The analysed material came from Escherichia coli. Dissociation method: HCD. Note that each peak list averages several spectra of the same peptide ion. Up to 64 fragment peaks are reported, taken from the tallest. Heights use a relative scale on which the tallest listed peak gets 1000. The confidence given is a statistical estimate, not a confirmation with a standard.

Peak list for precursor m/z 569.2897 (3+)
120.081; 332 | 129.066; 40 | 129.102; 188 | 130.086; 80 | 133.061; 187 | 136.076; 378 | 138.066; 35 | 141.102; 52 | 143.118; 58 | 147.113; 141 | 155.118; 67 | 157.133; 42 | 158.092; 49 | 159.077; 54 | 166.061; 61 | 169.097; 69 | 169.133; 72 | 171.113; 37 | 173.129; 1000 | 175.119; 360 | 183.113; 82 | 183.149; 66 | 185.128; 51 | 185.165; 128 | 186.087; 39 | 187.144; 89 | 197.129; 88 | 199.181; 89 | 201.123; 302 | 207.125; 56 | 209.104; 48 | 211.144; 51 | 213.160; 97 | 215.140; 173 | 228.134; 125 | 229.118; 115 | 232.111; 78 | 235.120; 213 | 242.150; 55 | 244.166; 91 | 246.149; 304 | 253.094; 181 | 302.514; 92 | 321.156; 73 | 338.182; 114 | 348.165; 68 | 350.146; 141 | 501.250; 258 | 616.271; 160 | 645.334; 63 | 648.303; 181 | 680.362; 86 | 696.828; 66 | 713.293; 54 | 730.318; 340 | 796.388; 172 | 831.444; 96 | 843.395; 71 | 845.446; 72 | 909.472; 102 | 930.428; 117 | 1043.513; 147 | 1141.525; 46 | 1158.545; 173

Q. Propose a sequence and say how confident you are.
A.
- SILPHDLSINDYYR (almost certain, 99%)

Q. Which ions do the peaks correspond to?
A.
136.08	immonium Y
158.09	y1-17
173.13	a2
175.12	y1
183.11	b2-18
183.15	internal LP-28
201.12	b2
207.13	internal PH-28
211.14	internal LP
228.13	internal IN
229.12	internal DL
235.12	internal PH
253.09	internal HD
321.16	y2-17
338.18	y2
350.15	internal PHD
501.25	y3
616.27	y4
645.33	b6-18
648.30	y10^2+
696.83	y11^2+
713.29	y5-17
730.32	y5
843.40	y6
845.45	b8-18
930.43	y7
1043.51	y8
1141.53	y9-17
1158.55	y9

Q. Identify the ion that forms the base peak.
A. The peak at m/z 173.129 comes from a2, that is, the first 2 residues (SI), charge 1+, minus CO.

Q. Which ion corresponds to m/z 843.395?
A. The signal at m/z 843.395 is annotated y6: the last 6 residues (INDYYR), charge 1+.

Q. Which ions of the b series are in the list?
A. b2.

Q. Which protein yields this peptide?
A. Hydroxyacylglutathione hydrolase GloB (gloB, P0AC84), residues 177 to 190.